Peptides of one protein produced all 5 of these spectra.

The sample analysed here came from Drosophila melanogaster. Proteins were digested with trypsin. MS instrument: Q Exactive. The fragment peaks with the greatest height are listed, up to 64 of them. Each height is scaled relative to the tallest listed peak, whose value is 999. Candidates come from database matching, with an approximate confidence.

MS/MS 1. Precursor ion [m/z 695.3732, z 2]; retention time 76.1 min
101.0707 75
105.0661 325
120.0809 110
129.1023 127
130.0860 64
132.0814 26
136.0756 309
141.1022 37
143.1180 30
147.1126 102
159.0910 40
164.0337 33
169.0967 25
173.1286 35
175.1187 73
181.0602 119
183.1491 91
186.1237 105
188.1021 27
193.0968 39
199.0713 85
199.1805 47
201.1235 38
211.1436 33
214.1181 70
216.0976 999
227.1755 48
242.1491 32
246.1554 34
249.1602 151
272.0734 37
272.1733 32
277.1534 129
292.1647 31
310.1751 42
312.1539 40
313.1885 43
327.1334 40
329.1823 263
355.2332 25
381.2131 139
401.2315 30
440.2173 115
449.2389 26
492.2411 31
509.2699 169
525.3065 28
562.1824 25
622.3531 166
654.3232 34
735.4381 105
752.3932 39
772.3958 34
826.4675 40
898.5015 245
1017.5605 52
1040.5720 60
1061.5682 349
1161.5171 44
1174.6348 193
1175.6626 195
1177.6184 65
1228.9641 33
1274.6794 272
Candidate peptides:
1. SQLYYILQAYK (prob. 99%)
Peaks accounted for:
  101.0707 imm(Q)
  129.1023 y1-H2O
  130.0860 y1-NH3
  136.0756 imm(Y)
  147.1126 y1
  188.1021 a2
  199.0713 b2-NH3
  199.1805 internal-IL-CO
  216.0976 b2
  227.1755 internal-IL
  242.1491 internal-QL
  249.1602 internal-LY-CO
  277.1534 internal-LY
  292.1647 y2-H2O
  310.1751 y2
  312.1539 b3-NH3
  313.1885 internal-LQA
  327.1334 internal-YY
  329.1823 b3
  355.2332 internal-ILQ
  381.2131 y3
  440.2173 internal-LYY
  492.2411 b4
  509.2699 y4
  622.3531 y5
  735.4381 y6
  898.5015 y7
  1061.5682 y8

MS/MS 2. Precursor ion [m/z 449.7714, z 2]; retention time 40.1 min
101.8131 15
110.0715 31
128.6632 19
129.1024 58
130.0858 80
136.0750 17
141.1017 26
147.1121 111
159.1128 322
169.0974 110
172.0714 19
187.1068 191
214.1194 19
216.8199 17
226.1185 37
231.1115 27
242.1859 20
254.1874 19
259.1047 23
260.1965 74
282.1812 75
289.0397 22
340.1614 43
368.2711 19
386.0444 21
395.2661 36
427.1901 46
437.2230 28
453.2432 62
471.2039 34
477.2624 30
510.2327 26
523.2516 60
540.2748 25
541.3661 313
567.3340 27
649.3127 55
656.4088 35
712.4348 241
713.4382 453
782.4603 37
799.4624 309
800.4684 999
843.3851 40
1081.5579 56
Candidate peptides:
1. VSGNPALLK (prob. 99%)
Peaks accounted for:
  129.1024 y1-H2O
  130.0858 y1-NH3
  147.1121 y1
  159.1128 a2
  169.0974 b2-H2O
  172.0714 internal-GN
  187.1068 b2
  226.1185 b3-H2O
  242.1859 y2-H2O
  259.1047 internal-SGN
  260.1965 y2
  282.1812 internal-PAL
  340.1614 b4-H2O
  395.2661 internal-PALL
  541.3661 y5
  712.4348 y7
  799.4624 y8

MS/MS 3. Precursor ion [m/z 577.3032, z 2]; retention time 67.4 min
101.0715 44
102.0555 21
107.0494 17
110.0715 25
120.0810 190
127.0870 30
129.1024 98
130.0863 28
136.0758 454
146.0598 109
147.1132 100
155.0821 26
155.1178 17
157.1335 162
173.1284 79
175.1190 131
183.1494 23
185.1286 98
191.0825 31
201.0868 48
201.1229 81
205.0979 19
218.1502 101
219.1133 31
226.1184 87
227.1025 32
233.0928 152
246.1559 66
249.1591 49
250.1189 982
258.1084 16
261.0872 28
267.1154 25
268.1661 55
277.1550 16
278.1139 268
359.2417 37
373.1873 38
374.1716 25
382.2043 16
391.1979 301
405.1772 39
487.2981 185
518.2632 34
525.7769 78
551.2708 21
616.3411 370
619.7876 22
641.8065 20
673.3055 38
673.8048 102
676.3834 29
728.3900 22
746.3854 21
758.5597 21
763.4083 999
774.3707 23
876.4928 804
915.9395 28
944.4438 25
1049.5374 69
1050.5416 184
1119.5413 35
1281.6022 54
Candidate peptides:
1. NYLFEQIAR (prob. 99%)
Peaks accounted for:
  101.0715 imm(Q)
  102.0555 imm(E)
  120.0810 imm(F)
  136.0758 imm(Y)
  157.1335 internal-IA-CO
  175.1190 y1
  185.1286 internal-IA
  246.1559 y2
  249.1591 internal-YL-CO
  250.1189 a2
  258.1084 internal-EQ
  261.0872 b2-NH3
  277.1550 internal-YL
  278.1139 b2
  359.2417 y3
  373.1873 b3-H2O
  374.1716 b3-NH3
  382.2043 y6++
  391.1979 b3
  405.1772 internal-FEQ
  487.2981 y4
  518.2632 internal-LFEQ
  616.3411 y5
  746.3854 y6-NH3
  763.4083 y6
  876.4928 y7

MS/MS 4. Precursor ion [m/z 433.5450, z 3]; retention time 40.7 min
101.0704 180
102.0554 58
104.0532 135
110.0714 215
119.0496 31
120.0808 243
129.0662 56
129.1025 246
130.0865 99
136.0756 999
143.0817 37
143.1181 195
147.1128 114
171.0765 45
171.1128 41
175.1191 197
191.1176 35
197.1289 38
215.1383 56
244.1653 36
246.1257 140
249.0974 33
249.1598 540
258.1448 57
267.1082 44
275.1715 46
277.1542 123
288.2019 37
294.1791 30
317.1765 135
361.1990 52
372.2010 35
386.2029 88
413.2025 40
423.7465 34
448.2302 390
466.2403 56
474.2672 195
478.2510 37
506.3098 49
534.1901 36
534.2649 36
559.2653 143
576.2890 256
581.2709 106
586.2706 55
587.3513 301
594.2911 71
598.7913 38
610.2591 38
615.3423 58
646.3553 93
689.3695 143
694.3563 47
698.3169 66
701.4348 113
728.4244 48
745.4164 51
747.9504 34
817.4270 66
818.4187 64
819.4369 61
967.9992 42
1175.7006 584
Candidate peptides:
1. NTEHQIQSWR (prob. 99%)
Peaks accounted for:
  101.0704 imm(Q)
  102.0554 imm(E)
  110.0714 imm(H)
  175.1191 y1
  361.1990 y2
  448.2302 y3
  559.2653 y4-NH3
  576.2890 y4
  610.2591 b5
  689.3695 y5
  817.4270 y6

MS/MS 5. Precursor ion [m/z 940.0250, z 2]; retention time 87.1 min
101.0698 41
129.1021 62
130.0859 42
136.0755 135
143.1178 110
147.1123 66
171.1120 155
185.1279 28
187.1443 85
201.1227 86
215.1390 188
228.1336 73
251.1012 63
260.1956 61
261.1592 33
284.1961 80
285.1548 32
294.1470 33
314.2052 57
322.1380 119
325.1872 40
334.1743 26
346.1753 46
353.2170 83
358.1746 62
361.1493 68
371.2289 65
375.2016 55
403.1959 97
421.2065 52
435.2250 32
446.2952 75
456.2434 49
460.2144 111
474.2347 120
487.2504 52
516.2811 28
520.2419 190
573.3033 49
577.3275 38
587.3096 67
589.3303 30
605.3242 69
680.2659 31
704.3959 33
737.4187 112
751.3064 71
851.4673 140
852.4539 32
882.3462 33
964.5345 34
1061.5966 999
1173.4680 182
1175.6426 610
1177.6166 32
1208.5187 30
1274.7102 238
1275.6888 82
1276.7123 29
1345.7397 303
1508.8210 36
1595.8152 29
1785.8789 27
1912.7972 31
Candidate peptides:
1. GILSYAVNPLNYQSVLK (prob. 90%)
Peaks accounted for:
  101.0698 imm(Q)
  129.1021 y1-H2O
  130.0859 y1-NH3
  136.0755 imm(Y)
  143.1178 a2
  147.1123 y1
  171.1120 b2
  201.1227 internal-LS
  228.1336 internal-LN
  251.1012 internal-SY
  260.1956 y2
  284.1961 b3
  285.1548 internal-AVN
  314.2052 internal-ILS
  322.1380 internal-SYA
  325.1872 internal-NPL
  334.1743 internal-YAV
  353.2170 b4-H2O
  371.2289 b4
  421.2065 internal-SYAV
  435.2250 internal-LSYA
  446.2952 y4
  516.2811 b5-H2O
  587.3096 b6-H2O
  605.3242 b6
  704.3959 b7
  737.4187 y6
  851.4673 y7
  964.5345 y8
  1061.5966 y9
  1175.6426 y10
  1274.7102 y11
  1345.7397 y12
  1508.8210 y13
  1595.8152 y14

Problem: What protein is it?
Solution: GH27858p (Dmel\CG3345, Q9VPM3).

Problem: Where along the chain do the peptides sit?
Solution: VSGNPALLK (13-21), SQLYYILQAYK (135-145), NTEHQIQSWR (276-285), NYLFEQIAR (593-601), GILSYAVNPLNYQSVLK (602-618).

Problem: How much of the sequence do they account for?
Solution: 8% coverage, from 56 of 666 residues.